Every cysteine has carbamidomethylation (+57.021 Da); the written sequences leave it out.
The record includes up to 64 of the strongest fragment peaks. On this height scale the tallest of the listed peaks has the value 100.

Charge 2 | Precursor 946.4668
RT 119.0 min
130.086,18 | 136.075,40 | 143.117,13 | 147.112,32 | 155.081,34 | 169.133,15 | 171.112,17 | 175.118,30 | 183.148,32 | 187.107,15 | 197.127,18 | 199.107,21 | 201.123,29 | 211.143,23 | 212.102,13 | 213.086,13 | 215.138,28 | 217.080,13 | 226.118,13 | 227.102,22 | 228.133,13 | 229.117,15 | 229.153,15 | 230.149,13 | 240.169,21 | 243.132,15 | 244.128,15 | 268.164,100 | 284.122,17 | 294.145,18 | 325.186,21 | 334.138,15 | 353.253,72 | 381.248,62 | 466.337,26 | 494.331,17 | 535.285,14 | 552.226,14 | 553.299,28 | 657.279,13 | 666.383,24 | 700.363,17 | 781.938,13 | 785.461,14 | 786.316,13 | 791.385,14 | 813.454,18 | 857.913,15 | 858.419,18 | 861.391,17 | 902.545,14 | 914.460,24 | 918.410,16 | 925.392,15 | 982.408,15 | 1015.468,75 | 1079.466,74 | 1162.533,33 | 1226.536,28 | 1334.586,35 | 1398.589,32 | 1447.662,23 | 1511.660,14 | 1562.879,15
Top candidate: LPGLLGN[+0.9840]FPGPFEEEM[+15.9949]K
ID confidence: good, 90%
Modified residues: deamidation on N7 and oxidation on M16 | Elemental formula: C87H130N18O27S | Precursor mass error: +6.2 ppm | Matched intensity: 59% | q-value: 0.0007 | Protein match: Acid ceramidase (ASAH1, Q13510) | Protein's organism: Homo sapiens
Fragment annotation: 130.086 (y1-NH3) | 147.112 (y1) | 183.148 (a2) | 211.143 (b2) | 230.149 (y2-CH4SO) | 240.169 (a3) | 268.164 (b3) | 294.145 (y2) | 353.253 (a4) | 381.248 (b4) | 466.337 (a5) | 494.331 (b5) | 552.226 (y4) | 553.299 (internal PGLLGN[+0.9840]) | 666.383 (b7) | 813.454 (b8) | 861.391 (y7-CH4SO) | 914.460 (precursor-CH4SO++) | 925.392 (y7) | 982.408 (y8) | 1015.468 (y9-CH4SO) | 1079.466 (y9) | 1162.533 (y10-CH4SO) | 1226.536 (y10) | 1334.586 (y12-CH4SO) | 1398.589 (y12) | 1447.662 (y13-CH4SO) | 1511.660 (y13)

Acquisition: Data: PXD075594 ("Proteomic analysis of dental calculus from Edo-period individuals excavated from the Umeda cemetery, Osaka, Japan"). The sample was obtained from Homo sapiens. Palaeoproteomic analysis of dental calculus from premodern commoners buried in an urban cemetery, used to identify dietary proteins and assess the accessibility of food items. Calculus from each individual was extracted separately, and EDTA and pellet fractions were analysed by LC-MS/MS alongside bone collagen stable isotope analysis. Recorded for this sample: material: dental calculus (archaeological). Protein digestion was performed with trypsin. MS instrument: Q Exactive Plus | fragmentation: HCD.